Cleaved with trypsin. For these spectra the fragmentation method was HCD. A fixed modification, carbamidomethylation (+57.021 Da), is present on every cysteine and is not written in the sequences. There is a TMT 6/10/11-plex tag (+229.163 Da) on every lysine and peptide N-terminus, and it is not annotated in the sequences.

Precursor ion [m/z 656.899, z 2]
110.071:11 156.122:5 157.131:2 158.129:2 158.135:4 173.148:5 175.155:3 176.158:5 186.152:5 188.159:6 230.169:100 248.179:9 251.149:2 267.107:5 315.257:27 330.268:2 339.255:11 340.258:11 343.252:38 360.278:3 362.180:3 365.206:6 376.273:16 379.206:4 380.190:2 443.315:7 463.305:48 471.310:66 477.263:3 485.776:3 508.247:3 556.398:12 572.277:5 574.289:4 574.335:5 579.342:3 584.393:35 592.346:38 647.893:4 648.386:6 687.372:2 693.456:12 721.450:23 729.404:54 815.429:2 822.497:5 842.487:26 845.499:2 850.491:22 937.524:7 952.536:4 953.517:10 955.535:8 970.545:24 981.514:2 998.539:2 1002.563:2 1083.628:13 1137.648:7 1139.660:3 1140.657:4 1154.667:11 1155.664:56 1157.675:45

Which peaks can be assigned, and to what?
376.273 is y1, 463.305 is y2, 592.346 is y3, 729.404 is y4, 365.206 is y4^2+, 842.487 is y5, 970.545 is y6, 485.776 is y6^2+, 343.252 is b1, 471.310 is b2, 584.393 is b3, 721.450 is b4, 850.491 is b5, 937.524 is b6, 574.335 is y3-H2O, 952.536 is y6-H2O, 953.517 is y6-NH3, 477.263 is y6-NH3^2+, 315.257 is a1, 443.315 is a2, 556.398 is a3, 693.456 is a4, 822.497 is a5, 647.893 is precursor-H2O^2+, 648.386 is precursor-NH3^2+, 251.149 is internal-LH, 267.107 is internal-HE, 362.180 is internal-LHE-H2O, 379.206 is internal-QLH, 380.190 is internal-LHE, 508.247 is internal-QLHE, 110.071 is Imm-H, 230.169 is cleaved tag

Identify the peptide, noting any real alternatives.
#1 IQLHESK: high

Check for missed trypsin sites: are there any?
There are none.

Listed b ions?
b1, b2, b3, b4, b5 and b6.